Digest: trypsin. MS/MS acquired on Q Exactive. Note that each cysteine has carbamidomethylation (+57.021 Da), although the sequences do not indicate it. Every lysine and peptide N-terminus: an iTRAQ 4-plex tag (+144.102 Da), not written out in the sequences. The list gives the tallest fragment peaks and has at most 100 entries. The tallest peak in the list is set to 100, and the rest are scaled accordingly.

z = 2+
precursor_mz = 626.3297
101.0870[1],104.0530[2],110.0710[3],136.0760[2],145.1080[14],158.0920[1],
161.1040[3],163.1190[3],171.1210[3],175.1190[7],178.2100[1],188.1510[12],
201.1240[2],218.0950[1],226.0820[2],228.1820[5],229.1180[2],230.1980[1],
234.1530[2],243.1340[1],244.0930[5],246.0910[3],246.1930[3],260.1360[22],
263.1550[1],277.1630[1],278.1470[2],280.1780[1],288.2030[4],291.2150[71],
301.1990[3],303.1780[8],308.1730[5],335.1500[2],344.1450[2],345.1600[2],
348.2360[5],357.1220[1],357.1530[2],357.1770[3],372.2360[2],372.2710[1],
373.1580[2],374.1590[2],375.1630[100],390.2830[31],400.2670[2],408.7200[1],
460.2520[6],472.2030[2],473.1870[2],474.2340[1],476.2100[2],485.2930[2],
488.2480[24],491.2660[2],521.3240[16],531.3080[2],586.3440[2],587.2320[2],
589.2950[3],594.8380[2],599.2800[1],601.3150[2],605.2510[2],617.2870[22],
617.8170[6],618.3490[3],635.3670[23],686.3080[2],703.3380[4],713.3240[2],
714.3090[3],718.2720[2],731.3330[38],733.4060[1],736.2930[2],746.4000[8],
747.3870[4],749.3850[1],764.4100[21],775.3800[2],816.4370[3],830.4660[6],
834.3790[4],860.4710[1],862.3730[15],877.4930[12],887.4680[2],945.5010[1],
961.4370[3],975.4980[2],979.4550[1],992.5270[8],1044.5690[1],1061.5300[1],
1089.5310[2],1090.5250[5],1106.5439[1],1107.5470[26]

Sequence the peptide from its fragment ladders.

For the precursor at m/z 626.3297 in charge state 2+, the neutral mass is 1250.645 Da.

For the y series, read from the C-terminus and start from water plus a proton (19.018):
y1 291.2150: +272.1972 = K(+144.10)
y2 390.2830: +99.0680 = V
y3 521.3240: +131.0410 = M
y4 635.3670: +114.0430 = N
y5 764.4100: +129.0430 = E
y6 877.4930: +113.0830 = L/I
y7 992.5270: +115.0340 = D
From the final y ion to the full peptide (MH+): 259.13 = D with the terminal +144.10

b-ion ladder, read starting at the N-terminus, from a single proton (1.007):
b1 260.1360: +259.1287 = D with the terminal +144.10
b2 375.1630: +115.0270 = D
b3 488.2480: +113.0850 = L/I
b4 617.2870: +129.0390 = E
b5 731.3330: +114.0460 = N
b6 862.3730: +131.0400 = M
b7 961.4370: +99.0640 = V
Last b -> MH+ - H2O (whole peptide): 272.20 = K(+144.10)

Sequence matched: DDIENMVK (theoretical mass 1250.642 Da). The masses do not tell L from I, so that choice is not read from the ladders.

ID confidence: almost certain, 99%
Assigned peaks:
* 291.2150 = y1+
* 390.2830 = y2+
* 521.3240 = y3+
* 635.3670 = y4+
* 764.4100 = y5+
* 877.4930 = y6+
* 992.5270 = y7+
* 260.1360 = b1+
* 375.1630 = b2+
* 488.2480 = b3+
* 617.2870 = b4+
* 731.3330 = b5+
* 862.3730 = b6+
* 961.4370 = b7+
* 372.2710 = y2-H2O+
* 746.4000 = y5-H2O+
* 747.3870 = y5-NH3+
* 860.4710 = y6-NH3+
* 975.4980 = y7-NH3+
* 357.1530 = b2-H2O+
* 599.2800 = b4-H2O+
* 713.3240 = b5-H2O+
* 714.3090 = b5-NH3+
* 460.2520 = a3+
* 589.2950 = a4+
* 703.3380 = a5+
* 834.3790 = a6+
* 617.8170 = precursor-NH3++
* 201.1240 = int. DI-CO
* 218.0950 = int. NM-CO
* 226.0820 = int. EN-H2O
* 229.1180 = int. DI
* 243.1340 = int. IE
* 244.0930 = int. EN
* 246.0910 = int. NM
* 345.1600 = int. NMV
* 357.1770 = int. IEN
* 472.2030 = int. DIEN
* 104.0530 = immonium M
* 145.1080 = intact tag